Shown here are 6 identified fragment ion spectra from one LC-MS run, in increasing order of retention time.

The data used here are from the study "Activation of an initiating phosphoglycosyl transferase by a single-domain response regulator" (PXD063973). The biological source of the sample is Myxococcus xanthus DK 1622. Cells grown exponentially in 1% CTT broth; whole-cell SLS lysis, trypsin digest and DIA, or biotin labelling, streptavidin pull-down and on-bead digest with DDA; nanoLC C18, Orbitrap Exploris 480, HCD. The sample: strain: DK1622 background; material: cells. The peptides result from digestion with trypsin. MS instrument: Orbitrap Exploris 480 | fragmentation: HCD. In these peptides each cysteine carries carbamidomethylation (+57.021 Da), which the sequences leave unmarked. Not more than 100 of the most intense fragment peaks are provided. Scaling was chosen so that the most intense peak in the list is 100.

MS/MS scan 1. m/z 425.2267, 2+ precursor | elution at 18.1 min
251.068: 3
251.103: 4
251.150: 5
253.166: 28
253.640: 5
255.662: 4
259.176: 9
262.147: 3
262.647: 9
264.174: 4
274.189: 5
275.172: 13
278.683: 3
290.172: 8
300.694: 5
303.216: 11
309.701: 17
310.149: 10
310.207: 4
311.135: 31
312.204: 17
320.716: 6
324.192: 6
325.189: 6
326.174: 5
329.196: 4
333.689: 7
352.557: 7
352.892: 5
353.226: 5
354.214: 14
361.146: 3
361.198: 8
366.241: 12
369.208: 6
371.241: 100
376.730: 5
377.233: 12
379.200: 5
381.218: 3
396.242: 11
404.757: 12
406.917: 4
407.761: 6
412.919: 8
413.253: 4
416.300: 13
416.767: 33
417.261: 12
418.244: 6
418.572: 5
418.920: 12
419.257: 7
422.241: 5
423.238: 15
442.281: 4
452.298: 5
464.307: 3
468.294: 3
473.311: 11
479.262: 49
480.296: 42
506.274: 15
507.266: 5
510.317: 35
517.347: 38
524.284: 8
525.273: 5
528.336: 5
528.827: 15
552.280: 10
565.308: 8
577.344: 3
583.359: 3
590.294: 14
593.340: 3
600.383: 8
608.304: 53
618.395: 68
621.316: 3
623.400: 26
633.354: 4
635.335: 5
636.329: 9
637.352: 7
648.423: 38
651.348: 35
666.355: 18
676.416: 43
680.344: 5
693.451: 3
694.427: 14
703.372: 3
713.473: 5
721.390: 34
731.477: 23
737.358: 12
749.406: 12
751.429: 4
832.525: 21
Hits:
1. GALEGFGAK (high)
Elemental formula: C38H60N10O12
Error: -0.4 ppm
Cleavages seen: 5 of 8
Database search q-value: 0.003
From protein: Triosephosphate isomerase (tpiA, Q1D8I9)
Observed mass: 848.439 Da
Fragment assignments: 275.172: y(3)+, 361.198: y(7)++, 422.241: y(4)+, 479.262: y(5)+, 590.294: y(6)-H2O+, 608.304: y(6)+, 703.372: y(7)-H2O+, 721.390: y(7)+
Looks chimeric with: QAQITLTTIKR (3+, m/z 424.93): 303.216: y(2)+, 416.300: y(3)+, 517.347: y(4)+, 618.395: y(5)+, 731.477: y(6)+, 832.525: y(7)+

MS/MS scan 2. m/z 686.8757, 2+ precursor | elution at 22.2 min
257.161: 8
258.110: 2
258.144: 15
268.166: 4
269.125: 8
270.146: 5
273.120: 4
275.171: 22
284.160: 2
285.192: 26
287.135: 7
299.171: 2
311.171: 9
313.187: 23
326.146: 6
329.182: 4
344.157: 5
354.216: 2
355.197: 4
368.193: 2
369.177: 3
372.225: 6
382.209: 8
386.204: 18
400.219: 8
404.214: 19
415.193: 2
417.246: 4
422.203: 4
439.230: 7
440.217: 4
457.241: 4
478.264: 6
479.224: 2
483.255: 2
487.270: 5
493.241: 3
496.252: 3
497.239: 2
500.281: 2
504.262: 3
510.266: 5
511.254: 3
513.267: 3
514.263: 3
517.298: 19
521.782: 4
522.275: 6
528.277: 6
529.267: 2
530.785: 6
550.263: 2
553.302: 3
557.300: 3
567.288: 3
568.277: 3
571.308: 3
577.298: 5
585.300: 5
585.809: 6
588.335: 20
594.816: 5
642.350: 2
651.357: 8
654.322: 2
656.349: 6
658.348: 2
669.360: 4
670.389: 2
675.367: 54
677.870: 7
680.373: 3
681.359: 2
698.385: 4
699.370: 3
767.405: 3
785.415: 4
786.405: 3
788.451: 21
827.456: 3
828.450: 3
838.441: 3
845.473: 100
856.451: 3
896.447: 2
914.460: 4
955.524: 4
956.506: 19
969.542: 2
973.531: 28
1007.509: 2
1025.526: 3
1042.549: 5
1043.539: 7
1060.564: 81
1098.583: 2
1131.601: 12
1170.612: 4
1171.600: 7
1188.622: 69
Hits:
1. ALGASQGLSALEQK (very high)
Elemental formula: C58H101N17O21
Error: +0.8 ppm
Cleavages seen: 12 of 13
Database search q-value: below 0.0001
From protein: Uncharacterized protein (MXAN_2457, Q1D9J3)
Observed mass: 1371.737 Da
Fragment assignments: 257.161: y(2)-H2O+, 258.110: int. EQ, 258.144: y(2)-NH3+, 269.125: int. ASQ-H2O, 273.120: int. SQG, 275.171: y(2)+, 285.192: a(4)+, 287.135: int. ASQ, 299.171: int. QGL, 313.187: b(4)+, 329.182: int. LGAS, 344.157: int. GASQ, 372.225: a(5)+, 382.209: b(5)-H2O+, 386.204: y(3)-H2O+, 400.219: b(5)+, 404.214: y(3)+, 478.264: y(9)-H2O++, 487.270: y(9)++, 500.281: a(6)+, 510.266: b(6)-H2O+, 511.254: b(6)-NH3+, 517.298: y(4)+, 521.782: y(10)-H2O++, 522.275: y(10)-NH3++, 528.277: b(6)+, 530.785: y(10)++, 557.300: y(11)-H2O++, 567.288: b(7)-H2O+, 568.277: b(7)-NH3+, 571.308: y(5)-NH3+, 585.300: b(7)+, 585.809: y(12)-H2O++, 588.335: y(5)+, 594.816: y(12)++, 642.350: y(13)-H2O++, 651.357: y(13)++, 670.389: a(8)+, 675.367: y(6)+, 677.870: parent-H2O++, 680.373: b(8)-H2O+, 681.359: b(8)-NH3+, 698.385: b(8)+, 767.405: b(9)-H2O+, 785.415: b(9)+, 788.451: y(7)+, 827.456: y(8)-H2O+, 828.450: y(8)-NH3+, 838.441: b(10)-H2O+, 845.473: y(8)+, 856.451: b(10)+, 955.524: y(9)-H2O+, 956.506: y(9)-NH3+, 969.542: b(11)+, 973.531: y(9)+, 1042.549: y(10)-H2O+, 1043.539: y(10)-NH3+, 1060.564: y(10)+, 1098.583: b(12)+, 1131.601: y(11)+, 1170.612: y(12)-H2O+, 1171.600: y(12)-NH3+, 1188.622: y(12)+

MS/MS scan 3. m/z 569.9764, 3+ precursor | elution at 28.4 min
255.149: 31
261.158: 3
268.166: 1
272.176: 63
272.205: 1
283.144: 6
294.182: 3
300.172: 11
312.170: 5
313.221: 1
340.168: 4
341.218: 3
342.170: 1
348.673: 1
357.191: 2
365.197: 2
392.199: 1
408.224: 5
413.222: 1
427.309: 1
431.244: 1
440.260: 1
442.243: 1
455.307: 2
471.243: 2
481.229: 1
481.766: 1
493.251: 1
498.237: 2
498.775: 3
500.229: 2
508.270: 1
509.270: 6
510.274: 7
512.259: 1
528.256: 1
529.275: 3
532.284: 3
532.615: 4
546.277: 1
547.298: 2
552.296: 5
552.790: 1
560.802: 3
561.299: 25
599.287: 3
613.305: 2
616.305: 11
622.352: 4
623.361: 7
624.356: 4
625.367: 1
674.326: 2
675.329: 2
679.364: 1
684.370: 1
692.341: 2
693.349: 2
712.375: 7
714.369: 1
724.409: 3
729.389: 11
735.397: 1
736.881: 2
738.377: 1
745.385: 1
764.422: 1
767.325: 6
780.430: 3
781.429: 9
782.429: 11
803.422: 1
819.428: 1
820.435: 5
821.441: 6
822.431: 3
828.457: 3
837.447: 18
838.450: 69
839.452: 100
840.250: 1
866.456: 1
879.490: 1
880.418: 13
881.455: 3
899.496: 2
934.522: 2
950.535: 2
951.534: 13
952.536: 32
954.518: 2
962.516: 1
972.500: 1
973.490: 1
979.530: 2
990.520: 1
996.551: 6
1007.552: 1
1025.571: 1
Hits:
1. LPELCVPAVISSHSAK (high)
Elemental formula: C75H126N20O23S
Error: +2.8 ppm
Cleavages seen: 9 of 15
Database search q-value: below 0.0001
From protein: ABC1 domain protein (MXAN_0725, Q1DED0)
Observed mass: 1706.907 Da
Fragment assignments: 365.197: y(7)++, 442.243: y(4)+, 498.775: y(10)++, 529.275: y(5)+, 532.284: y(15)+++, 532.615: y(15)+++ iso1, 599.287: y(6)-NH3+, 613.305: b(5)+, 616.305: y(6)+, 712.375: b(6)+, 729.389: y(7)+, 736.881: b(14)-H2O++, 828.457: y(8)+, 899.496: y(9)+, 951.534: a(9)+, 979.530: b(9)+, 996.551: y(10)+
Looks chimeric with: WLGGTLTNFK (2+, m/z 568.81): 294.182: y(2)+, 300.172: b(2)+, 357.191: b(3)+, 408.224: y(3)+, 509.270: y(4)+, 622.352: y(5)+, 780.430: y(7)+, 837.447: y(8)+, 950.535: y(9)+

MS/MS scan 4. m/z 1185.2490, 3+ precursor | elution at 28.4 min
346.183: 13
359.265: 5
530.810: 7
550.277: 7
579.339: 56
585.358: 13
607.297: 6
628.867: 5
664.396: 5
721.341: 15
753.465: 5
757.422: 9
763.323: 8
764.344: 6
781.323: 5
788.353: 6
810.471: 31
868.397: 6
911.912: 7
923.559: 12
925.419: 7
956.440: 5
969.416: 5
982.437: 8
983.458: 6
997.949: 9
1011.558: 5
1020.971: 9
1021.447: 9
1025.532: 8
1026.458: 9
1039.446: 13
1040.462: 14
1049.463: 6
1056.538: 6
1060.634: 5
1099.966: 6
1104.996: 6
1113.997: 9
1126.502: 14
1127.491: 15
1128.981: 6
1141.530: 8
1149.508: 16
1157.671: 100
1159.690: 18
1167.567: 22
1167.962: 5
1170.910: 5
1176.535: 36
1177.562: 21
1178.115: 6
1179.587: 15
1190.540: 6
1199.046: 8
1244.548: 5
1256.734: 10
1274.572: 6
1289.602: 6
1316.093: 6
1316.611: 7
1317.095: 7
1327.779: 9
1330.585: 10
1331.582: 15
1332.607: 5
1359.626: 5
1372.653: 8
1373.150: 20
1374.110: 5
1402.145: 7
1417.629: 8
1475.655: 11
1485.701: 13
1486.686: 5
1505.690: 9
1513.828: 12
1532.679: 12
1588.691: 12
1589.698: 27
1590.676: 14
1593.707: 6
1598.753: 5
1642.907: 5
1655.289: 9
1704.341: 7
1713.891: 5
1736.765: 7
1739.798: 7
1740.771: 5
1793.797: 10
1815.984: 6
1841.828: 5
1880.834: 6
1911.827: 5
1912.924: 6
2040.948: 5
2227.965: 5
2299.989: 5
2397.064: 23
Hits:
1. FETETRPEAVETDSFTAEGEAVPHLGPAPELVK (very high)
Elemental formula: C157H241N39O55
Error: -0.2 ppm
Cleavages seen: 18 of 32
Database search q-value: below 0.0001
From protein: Periplasmic chaperone PpiD (MXAN_2644, Q1D910)
Observed mass: 3552.725 Da
Fragment assignments: 359.265: y(3)+, 530.810: y(10)++, 579.339: y(11)++, 585.358: y(5)+, 628.867: y(12)++, 664.396: y(13)++, 753.465: y(7)+, 757.422: y(15)++, 764.344: b(6)+, 788.353: b(14)-NH3++, 810.471: y(8)+, 911.912: b(16)-H2O++, 923.559: y(9)+, 956.440: b(17)++, 1020.971: b(18)++, 1040.462: b(19)-H2O++, 1049.463: b(19)++, 1060.634: y(10)+, 1104.996: b(20)-H2O++, 1113.997: b(20)++, 1149.508: b(21)++, 1157.671: y(11)+, 1179.587: parent-NH3+++, 1190.540: b(22)-NH3++, 1199.046: b(22)++, 1256.734: y(12)+, 1289.602: b(11)+, 1316.093: b(24)++, 1327.779: y(13)+, 1372.653: b(25)++, 1373.150: b(25)++ iso1, 1505.690: b(13)+, 1513.828: y(15)+, 1589.698: b(30)-NH3++, 1642.907: y(16)+, 1704.341: b(32)++, 1713.891: y(17)+, 1739.798: b(15)+, 1911.827: b(17)+, 2397.064: b(22)+

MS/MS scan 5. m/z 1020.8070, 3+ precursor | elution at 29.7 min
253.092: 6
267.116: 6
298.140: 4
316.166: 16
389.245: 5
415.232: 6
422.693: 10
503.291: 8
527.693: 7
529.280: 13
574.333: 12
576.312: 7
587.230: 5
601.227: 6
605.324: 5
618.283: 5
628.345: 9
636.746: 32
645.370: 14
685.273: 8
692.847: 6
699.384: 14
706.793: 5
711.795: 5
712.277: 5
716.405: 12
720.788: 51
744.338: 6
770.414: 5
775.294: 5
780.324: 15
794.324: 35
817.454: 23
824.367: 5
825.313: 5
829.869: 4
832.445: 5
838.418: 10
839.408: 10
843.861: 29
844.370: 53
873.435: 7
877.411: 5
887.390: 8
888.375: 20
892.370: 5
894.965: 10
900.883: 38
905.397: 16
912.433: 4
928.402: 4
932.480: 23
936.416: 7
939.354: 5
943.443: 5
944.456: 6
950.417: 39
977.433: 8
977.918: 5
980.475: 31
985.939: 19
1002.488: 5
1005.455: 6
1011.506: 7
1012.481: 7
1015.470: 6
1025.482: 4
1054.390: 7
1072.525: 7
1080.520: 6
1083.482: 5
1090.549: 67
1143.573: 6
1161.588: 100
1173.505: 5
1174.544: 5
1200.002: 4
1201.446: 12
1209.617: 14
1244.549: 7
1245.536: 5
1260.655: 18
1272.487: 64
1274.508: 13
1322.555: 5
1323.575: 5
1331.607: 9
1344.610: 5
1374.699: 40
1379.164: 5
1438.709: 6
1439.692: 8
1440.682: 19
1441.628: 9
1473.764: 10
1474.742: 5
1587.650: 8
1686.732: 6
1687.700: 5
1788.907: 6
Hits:
1. DHGFCHANDFAPAFVNVAASDTAAANTIR (very high)
Elemental formula: C132H194N40O43S
Error: +1.6 ppm
Cleavages seen: 19 of 28
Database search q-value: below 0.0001
Observed mass: 3059.399 Da
Fragment assignments: 253.092: b(2)+, 316.166: int. FAP, 415.232: int. PAFV, 503.291: y(4)+, 527.693: b(9)++, 529.280: int. PAFVN, 574.333: y(5)+, 601.227: b(10)++, 628.345: y(6)-NH3+, 636.746: b(11)++, 645.370: y(6)+, 685.273: b(12)++, 699.384: y(7)-NH3+, 711.795: b(13)-H2O++, 712.277: b(13)-NH3++, 716.405: y(7)+, 720.788: b(13)++, 794.324: b(14)++, 817.454: y(8)+, 825.313: b(7)+, 843.861: b(15)++, 844.370: b(15)++ iso1, 892.370: b(16)-NH3++, 894.965: y(18)++, 900.883: b(16)++, 932.480: y(9)+, 939.354: b(8)+, 950.417: b(17)++, 977.433: b(18)-NH3++, 985.939: b(18)++, 1002.488: y(10)-NH3+, 1054.390: b(9)+, 1072.525: y(11)-H2O+, 1090.549: y(11)+, 1143.573: y(12)-H2O+, 1161.588: y(12)+, 1200.002: b(23)-NH3++, 1201.446: b(10)+, 1260.655: y(13)+, 1272.487: b(11)+, 1374.699: y(14)+, 1473.764: y(15)+, 1587.650: b(14)+, 1686.732: b(15)+, 1788.907: y(18)+

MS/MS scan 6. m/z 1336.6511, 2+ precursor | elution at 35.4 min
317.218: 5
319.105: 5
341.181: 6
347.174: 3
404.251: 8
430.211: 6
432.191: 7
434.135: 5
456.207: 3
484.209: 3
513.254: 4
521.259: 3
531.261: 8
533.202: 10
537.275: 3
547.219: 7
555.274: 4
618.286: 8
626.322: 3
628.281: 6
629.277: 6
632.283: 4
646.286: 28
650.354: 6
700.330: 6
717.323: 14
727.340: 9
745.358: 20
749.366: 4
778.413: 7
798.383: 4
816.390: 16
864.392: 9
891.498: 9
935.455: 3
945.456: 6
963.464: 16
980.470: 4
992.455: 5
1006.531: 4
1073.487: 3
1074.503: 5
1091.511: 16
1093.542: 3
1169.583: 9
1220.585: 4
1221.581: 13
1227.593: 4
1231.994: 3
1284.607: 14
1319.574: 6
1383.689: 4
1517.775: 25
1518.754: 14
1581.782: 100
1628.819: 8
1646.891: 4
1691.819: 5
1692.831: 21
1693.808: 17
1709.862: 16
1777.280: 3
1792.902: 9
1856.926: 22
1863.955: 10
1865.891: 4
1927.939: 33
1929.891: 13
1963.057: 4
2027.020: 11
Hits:
1. VDTGCIVAFQPTVDYDIQM[Oxidation]VSGIK (very high)
Elemental formula: C117H186N28O39S2
Error: +0.1 ppm
Cleavages seen: 15 of 23
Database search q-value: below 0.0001
From protein: TIGR00266 family protein (MXAN_0412, Q1DF90)
Observed mass: 2671.288 Da
Fragment assignments: 317.218: y(3)+, 319.105: int. TGC, 347.174: int. AFQ, 404.251: y(4)+, 430.211: int. GCIV, 432.191: int. TGCI, 434.135: int. DTGC, 533.202: b(5)+, 628.281: b(6)-H2O+, 646.286: b(6)+, 650.354: y(6)+, 727.340: b(7)-H2O+, 745.358: b(7)+, 778.413: y(7)+, 798.383: b(8)-H2O+, 816.390: b(8)+, 891.498: y(8)+, 945.456: b(9)-H2O+, 963.464: b(9)+, 1006.531: y(9)+, 1074.503: b(10)-NH3+, 1091.511: b(10)+, 1169.583: y(10)+, 1220.585: y(22)-H2O++, 1284.607: y(11)+, 1383.689: y(12)+, 1517.775: y(14)-CH4SO+, 1581.782: y(14)+, 1691.819: y(15)-H2O+, 1692.831: y(15)-NH3+, 1709.862: y(15)+, 1792.902: y(16)-CH4SO+, 1856.926: y(16)+, 1863.955: y(17)-CH4SO+, 1927.939: y(17)+, 2027.020: y(18)+